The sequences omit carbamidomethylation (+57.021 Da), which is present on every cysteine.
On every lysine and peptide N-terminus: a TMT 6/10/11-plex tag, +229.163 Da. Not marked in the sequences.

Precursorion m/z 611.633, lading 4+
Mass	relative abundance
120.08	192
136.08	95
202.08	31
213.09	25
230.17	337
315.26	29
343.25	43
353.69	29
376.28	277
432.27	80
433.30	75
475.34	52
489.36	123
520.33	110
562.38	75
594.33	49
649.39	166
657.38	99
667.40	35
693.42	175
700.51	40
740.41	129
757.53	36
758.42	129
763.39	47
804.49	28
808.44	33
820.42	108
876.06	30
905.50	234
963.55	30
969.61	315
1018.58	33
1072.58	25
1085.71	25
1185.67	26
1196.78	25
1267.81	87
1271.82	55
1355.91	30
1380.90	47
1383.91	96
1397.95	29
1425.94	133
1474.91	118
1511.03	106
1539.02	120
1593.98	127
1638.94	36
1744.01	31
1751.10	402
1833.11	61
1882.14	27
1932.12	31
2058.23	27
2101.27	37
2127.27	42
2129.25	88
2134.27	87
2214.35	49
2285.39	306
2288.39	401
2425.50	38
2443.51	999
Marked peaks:
376.28  y1
475.34  y2
562.38  y3
693.42  y4
808.44  y5
905.50  y6
1018.58  y7
1474.91  y9
1744.01  y12
2101.27  y13
343.25  b1
700.51  b2
757.53  b3
969.61  b5
1425.94  b7
1539.02  b8
1751.10  b10
876.06  b10++
1882.14  b11
315.26  a1
1397.95  a7
1511.03  a8
2443.51  precursor
230.17  whole tag
Interpretation: LKGPDVKLPDMSVK
Assignment confidence: 0.99
Next best: none
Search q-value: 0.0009
Protein: Neuroblast differentiation-associated protein AHNAK (AHNAK, Q09666)
Position in protein: 680-693
Neutral mass: 2442.503 Da
Residues whose order the peaks leave open: P4-D5, V6-K7

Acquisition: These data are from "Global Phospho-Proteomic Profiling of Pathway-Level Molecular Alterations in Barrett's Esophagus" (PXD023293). The origin of the sample is Homo sapiens. Conditions of this sample: material: esophageal biopsy; multiplexed: Barrett's esophagus, paired adjacent normal and non-Barrett's control biopsies. Protein digestion was performed with trypsin. Acquired on Q Exactive HF-X. Where isotope peaks gave a fragment's charge, it was converted to its singly charged m/z.